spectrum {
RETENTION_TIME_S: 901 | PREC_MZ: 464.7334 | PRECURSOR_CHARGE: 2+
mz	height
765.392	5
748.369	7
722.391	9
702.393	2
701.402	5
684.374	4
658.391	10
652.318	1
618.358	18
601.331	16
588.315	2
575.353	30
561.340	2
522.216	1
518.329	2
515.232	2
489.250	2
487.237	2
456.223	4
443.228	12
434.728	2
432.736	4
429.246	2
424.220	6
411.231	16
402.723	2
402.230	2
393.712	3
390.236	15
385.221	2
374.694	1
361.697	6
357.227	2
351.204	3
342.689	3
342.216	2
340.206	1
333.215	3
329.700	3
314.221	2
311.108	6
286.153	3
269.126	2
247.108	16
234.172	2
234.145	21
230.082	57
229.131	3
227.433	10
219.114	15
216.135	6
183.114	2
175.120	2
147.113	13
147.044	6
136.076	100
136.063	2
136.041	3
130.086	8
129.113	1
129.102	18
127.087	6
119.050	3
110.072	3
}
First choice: YM(+15.99)GK(+43.01)GVSK
How sure: fairly high
Other candidates: none found
Modifications: oxidation on M2 and carbamylation on K4
Formula: C39H65N11O13S
Error: +4.1 ppm
Share of listed intensity explained: 52%
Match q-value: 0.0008
Neutral mass: 927.452 Da
Order taken from the database: none
Fragment assignments: 136.076: Y immonium; 234.145: y2; 129.102: y1-H2O; 618.358: y6; 247.108: b2-CH4SO; 601.331: y6-NH3; 390.236: y4; 147.113: y1; 130.086: y1-NH3; 748.369: y7-NH3; 311.108: b2; 216.135: y2-H2O; 765.392: y7; 456.223: prec-NH3++; 432.736: prec-CH4SO++; 333.215: y3; 229.131: int GK(+43.01); 286.153: int GK(+43.01)G; 385.221: int GK(+43.01)GV; 561.340: y5

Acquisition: Taxon: Homo sapiens. Conditions of this sample: strain: HEK293T; material: cells; genotype: nuclear polyG-EGFP overexpression; treatment: transfection with polyG-EGFP plasmid; time: 48 hours post transfection; extract: purified sarcosyl-insoluble inclusion fraction. Protease: trypsin. The instrument in this experiment was timsTOF Pro; ions were fragmented by HCD.